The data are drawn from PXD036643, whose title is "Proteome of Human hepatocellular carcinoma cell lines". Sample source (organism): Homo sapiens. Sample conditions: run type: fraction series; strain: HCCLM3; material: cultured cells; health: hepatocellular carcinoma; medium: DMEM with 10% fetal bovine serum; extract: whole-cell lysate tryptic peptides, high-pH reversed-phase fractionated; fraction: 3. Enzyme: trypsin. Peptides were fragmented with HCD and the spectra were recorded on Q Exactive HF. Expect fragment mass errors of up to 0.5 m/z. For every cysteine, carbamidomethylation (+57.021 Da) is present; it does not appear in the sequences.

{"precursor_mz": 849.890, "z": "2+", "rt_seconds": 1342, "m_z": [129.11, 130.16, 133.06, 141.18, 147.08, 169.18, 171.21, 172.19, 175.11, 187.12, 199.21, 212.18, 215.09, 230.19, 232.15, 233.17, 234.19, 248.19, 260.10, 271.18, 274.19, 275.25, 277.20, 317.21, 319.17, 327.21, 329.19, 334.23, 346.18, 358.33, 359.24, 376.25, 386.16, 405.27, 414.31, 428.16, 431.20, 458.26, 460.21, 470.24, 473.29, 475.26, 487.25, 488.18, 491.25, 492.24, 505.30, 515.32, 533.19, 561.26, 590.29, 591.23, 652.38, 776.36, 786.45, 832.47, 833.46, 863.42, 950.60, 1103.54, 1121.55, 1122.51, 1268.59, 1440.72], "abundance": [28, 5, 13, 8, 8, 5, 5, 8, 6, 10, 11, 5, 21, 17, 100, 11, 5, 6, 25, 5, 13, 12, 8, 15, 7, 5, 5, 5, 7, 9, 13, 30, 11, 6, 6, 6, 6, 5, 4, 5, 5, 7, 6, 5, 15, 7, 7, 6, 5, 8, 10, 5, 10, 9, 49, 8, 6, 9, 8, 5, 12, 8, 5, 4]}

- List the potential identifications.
  CVGNFGNSSGEVDTKK
Confidence: very high

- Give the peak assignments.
  - 147.08: y1 +K
- 275.25: y2 +K
- 376.25: y3 +T
- 491.25: y4 +D
- 590.29: y5 +V
- 776.36: y7 +GE
- 863.42: y8 +S
- 950.60: y9 +S
- 1121.55: y11 +GN
- 1268.59: y12 +F
- 260.10: b2 +CV
- 317.21: b3 +G
- 431.20: b4 +N
- 129.11: y1-H2O
- 358.33: y3-H2O
- 359.24: y3-NH3
- 473.29: y4-H2O
- 1103.54: y11-H2O
- 133.06: a1
- 232.15: a2
- 561.26: b5-NH3 or y11^2
- 492.24: y4+i
- 591.23: y5+i
- 1122.51: y11+i

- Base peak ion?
  m/z 232.15 is labelled a2, which refers to the first 2 residues (CV), charge 1+, minus CO.